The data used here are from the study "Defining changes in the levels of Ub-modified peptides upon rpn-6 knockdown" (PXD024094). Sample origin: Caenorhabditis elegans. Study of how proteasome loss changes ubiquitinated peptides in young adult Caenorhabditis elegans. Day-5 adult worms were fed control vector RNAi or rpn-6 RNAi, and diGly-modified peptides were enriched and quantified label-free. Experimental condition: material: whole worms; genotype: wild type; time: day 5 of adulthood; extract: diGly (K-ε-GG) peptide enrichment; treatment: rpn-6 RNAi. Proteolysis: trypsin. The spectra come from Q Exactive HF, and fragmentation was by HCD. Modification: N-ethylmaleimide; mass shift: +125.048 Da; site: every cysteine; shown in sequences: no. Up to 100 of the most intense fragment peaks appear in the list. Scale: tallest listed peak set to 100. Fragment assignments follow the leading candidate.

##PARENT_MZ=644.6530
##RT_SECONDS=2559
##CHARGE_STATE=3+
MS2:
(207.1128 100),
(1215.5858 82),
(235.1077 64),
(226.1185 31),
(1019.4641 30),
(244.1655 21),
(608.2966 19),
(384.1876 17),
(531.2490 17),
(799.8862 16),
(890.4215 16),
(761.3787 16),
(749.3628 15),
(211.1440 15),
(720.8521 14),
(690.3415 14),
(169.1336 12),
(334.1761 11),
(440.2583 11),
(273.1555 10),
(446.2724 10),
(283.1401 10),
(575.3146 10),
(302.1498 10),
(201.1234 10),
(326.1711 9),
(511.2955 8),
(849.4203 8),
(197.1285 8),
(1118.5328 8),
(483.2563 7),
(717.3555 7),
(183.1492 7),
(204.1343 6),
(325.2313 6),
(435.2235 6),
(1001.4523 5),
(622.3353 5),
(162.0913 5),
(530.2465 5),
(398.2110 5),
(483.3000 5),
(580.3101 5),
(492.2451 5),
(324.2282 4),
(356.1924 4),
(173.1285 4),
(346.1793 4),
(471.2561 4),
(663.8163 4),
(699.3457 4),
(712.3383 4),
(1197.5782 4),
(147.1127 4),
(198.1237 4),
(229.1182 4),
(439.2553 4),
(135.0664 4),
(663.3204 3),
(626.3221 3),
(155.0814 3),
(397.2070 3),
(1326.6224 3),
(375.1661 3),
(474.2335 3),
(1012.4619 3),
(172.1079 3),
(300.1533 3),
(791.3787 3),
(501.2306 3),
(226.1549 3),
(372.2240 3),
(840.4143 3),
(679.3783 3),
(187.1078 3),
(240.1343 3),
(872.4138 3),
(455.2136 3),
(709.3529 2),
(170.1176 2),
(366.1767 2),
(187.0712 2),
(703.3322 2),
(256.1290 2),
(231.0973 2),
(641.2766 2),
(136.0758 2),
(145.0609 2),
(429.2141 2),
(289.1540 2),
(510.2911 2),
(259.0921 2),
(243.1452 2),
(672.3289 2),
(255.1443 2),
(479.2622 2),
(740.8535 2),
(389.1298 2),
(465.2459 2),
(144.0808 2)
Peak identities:
m/z 147.1127: y1
m/z 204.1343: y2
m/z 446.2724: y3
m/z 575.3146: y4
m/z 690.3415: y5
m/z 761.3787: y6
m/z 890.4215: y7
m/z 1019.4641: y8
m/z 1118.5328: y9
m/z 1215.5858: y10
m/z 608.2966: y10^2
m/z 672.3289: y11^2
m/z 720.8521: y12^2
m/z 749.3628: y13^2
m/z 799.8862: y14^2
m/z 849.4203: y15^2
m/z 235.1077: b2
m/z 334.1761: b3
m/z 435.2235: b4
m/z 492.2451: b5
m/z 717.3555: b7
m/z 187.1078: y2-17
m/z 872.4138: y7-18
m/z 1001.4523: y8-18
m/z 501.2306: y8-18^2
m/z 1197.5782: y10-18
m/z 1326.6224: y11-17
m/z 663.3204: y11-18^2
m/z 663.8163: y11-17^2
m/z 712.3383: y12-17^2
m/z 740.8535: y13-17^2
m/z 791.3787: y14-17^2
m/z 840.4143: y15-18^2
m/z 474.2335: b5-18
m/z 699.3457: b7-18
m/z 207.1128: a2
m/z 155.0814: int(GP)
m/z 169.1336: int(PV-28)
m/z 173.1285: int(VT-28)
m/z 187.0712: int(AD)
m/z 197.1285: int(PV)
m/z 198.1237: int(PQ-28)
m/z 201.1234: int(VT)
m/z 226.1185: int(PQ)
m/z 229.1182: int(VE)
m/z 231.0973: int(EE-28)
m/z 256.1290: int(TGP)
m/z 259.0921: int(EE)
m/z 283.1401: int(GPQ)
m/z 326.1711: int(PVE)
m/z 384.1876: int(TGPQ)
m/z 455.2136: int(PVEE)
m/z 641.2766: int(PVEEAD)
Matches:
1. SFVTGPQPVEEADEK[GG]GK [99%]
Bond coverage: 15 of 16 | Precursor neutral mass: 1930.937 Da